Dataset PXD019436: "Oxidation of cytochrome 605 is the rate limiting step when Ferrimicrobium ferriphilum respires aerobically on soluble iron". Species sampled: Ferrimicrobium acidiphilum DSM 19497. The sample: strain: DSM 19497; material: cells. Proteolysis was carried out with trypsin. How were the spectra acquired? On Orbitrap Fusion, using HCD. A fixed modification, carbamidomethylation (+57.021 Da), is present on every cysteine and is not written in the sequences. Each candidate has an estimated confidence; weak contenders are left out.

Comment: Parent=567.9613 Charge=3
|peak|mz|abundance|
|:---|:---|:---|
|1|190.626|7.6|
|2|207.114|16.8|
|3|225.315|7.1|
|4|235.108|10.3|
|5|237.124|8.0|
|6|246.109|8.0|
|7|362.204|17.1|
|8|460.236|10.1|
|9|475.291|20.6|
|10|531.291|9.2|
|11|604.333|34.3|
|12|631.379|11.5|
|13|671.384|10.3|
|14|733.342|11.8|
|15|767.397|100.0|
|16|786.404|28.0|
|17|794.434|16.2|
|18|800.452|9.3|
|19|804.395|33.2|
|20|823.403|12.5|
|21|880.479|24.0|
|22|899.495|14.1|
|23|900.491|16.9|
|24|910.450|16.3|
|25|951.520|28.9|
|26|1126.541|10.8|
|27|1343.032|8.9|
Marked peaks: 246.11 [b3], 362.20 [y3], 460.24 [b5], 475.29 [y4], 531.29 [y9-H2O^2+], 604.33 [y5], 767.40 [y6], 804.40 [b8-H2O], 880.48 [y7], 951.52 [y8]
Putative peptide: SGTLTYQALYELSQK, 99%
Mods: none | Molecular formula: C76H120N18O26 | Share of listed intensity explained: 57% | Precursor neutral mass: 1700.862 Da